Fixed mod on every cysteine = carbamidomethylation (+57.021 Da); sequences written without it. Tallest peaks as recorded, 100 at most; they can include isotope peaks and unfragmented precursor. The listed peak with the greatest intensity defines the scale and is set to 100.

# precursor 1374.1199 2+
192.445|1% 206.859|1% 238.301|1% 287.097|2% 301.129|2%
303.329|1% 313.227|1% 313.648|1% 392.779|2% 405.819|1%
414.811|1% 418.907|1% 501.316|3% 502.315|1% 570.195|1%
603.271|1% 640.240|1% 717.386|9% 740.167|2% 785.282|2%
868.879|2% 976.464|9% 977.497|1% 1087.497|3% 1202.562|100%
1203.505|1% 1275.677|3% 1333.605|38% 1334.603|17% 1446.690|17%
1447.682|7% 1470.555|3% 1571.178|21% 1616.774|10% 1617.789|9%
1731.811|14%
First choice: DGNWNSQDVDGLIMPESGDSEQVVR (confidence 0.90)
Modifications: none
Precursor mass error: +4.1 ppm
Explained intensity: 83%
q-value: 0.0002
Marked peaks: 287.097 = b3, 301.129 = internal NW, 501.316 = y4, 502.315 = y4 M+1, 570.195 = b5-NH3, 717.386 = y6, 785.282 = b7-NH3, 976.464 = y9, 1087.497 = y10-H2O, 1202.562 = y11, 1333.605 = y12, 1334.603 = y12 M+1, 1446.690 = y13, 1447.682 = y13 M+1, 1616.774 = y15, 1617.789 = y15 M+1, 1731.811 = y16

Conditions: Source species: Schistosoma mansoni. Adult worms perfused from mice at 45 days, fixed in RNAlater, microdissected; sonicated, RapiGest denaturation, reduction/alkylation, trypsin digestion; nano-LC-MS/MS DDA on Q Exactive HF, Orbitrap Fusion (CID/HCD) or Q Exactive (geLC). Experimental condition: material: esophageal fragment; time: adult, 45 days after mouse infection. The protease here was trypsin.